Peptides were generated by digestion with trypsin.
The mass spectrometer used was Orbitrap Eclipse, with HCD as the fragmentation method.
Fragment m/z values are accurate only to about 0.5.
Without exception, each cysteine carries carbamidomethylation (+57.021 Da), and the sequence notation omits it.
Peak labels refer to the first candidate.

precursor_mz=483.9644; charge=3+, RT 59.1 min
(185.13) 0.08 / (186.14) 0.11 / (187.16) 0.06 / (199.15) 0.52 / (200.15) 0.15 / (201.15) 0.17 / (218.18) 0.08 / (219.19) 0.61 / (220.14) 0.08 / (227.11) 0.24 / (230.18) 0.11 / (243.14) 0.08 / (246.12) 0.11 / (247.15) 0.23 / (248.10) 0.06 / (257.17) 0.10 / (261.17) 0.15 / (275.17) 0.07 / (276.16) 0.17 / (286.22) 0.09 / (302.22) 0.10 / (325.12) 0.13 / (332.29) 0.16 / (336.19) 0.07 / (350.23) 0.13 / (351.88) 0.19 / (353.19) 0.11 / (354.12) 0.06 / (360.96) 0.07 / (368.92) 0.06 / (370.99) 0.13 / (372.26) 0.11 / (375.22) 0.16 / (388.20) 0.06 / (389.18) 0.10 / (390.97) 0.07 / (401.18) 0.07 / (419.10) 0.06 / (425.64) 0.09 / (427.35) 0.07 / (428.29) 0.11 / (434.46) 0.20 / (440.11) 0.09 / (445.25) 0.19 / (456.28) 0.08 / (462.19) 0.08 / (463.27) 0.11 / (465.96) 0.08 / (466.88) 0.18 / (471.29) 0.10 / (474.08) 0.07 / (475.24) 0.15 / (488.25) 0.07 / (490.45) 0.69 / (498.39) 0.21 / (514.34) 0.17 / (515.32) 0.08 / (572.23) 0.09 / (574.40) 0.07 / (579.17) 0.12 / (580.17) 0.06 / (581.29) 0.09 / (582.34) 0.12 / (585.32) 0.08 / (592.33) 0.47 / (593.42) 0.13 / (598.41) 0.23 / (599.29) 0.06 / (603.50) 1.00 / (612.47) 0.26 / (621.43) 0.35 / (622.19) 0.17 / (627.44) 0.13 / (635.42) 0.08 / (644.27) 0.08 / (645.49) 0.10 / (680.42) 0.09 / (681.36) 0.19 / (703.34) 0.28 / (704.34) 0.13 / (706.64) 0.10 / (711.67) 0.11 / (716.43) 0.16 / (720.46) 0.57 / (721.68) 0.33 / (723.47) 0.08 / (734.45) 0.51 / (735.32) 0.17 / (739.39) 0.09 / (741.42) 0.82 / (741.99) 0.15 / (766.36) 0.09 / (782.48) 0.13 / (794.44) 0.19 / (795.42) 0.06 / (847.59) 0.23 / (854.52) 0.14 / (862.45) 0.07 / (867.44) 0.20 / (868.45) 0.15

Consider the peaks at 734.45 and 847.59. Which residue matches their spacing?
The two peaks differ by 113.14; this matches leucine or isoleucine (L/I), residue mass 113.08.

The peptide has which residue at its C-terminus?
It is lysine (K).

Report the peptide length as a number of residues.
Number of residues: 13.

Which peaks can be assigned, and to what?
261.17 [y2] | 389.18 [y3] | 490.45 [y4] | 603.50 [y5] | 716.43 [y6] | 350.23 [b3] | 463.27 [b4] | 621.43 [b6] | 734.45 [b7] | 847.59 [b8] | 585.32 [y5-H2O] | 332.29 [b3-H2O] | 185.13 [a2] | 735.32 [b7 M+1]

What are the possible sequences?
LVHLSALIITQNK (99%)